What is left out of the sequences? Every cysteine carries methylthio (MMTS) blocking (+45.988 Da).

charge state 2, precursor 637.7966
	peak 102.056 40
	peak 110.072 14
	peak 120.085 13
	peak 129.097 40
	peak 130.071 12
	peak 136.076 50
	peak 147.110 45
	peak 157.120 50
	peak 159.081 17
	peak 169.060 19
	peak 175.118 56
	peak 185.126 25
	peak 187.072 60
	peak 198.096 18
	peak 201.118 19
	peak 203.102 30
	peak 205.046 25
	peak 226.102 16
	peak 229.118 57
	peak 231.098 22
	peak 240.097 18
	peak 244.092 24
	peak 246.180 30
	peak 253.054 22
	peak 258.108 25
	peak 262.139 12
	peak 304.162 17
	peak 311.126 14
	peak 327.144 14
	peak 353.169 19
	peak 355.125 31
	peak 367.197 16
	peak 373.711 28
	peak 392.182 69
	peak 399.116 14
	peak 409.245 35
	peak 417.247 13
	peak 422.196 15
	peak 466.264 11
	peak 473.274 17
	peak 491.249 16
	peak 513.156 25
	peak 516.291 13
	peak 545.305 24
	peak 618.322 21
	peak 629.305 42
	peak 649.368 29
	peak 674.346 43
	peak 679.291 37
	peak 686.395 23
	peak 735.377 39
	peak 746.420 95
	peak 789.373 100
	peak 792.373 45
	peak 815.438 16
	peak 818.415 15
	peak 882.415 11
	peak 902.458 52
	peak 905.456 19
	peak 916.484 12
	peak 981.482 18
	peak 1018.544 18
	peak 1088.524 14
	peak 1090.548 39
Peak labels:
ion	m/z
y1	175.118
y2	304.162
y3	417.247
y4	545.305
y5	674.346
y6	789.373
y7	902.458
y9	1088.524
b2	187.072
b3	244.092
b2-H2O	169.060
b4-H2O	355.125
a1	102.056
Candidate peptides:
* EGGELDEQLER (confident)
Modifications: none
Calculated mass: 1273.5786 Da
Precursor mass error: +0.0 ppm
From protein: Zinc finger protein 512 (ZNF512, A0A8V0Y7S3)
Species: Gallus gallus
Order taken from the database: E1-G2
Another precursor seems to contribute: QELILSNSEDK, charge 2, m/z 638.33; its peaks: b2 258.108, y2 262.139, y6 679.291, y7 792.373, y8 905.456, y9 1018.544

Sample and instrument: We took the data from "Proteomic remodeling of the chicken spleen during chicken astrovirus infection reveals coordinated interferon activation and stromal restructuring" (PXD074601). In terms of species, the sample is from Gallus gallus. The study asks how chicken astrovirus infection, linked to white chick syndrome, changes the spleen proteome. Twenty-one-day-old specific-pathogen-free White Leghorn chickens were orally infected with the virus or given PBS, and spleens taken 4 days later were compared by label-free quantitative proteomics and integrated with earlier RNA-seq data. The sample: strain: specific-pathogen-free White Leghorn; material: spleen; time: 4 days post-infection. The digestion used trypsin. The experiment used Q Exactive as its mass spectrometer.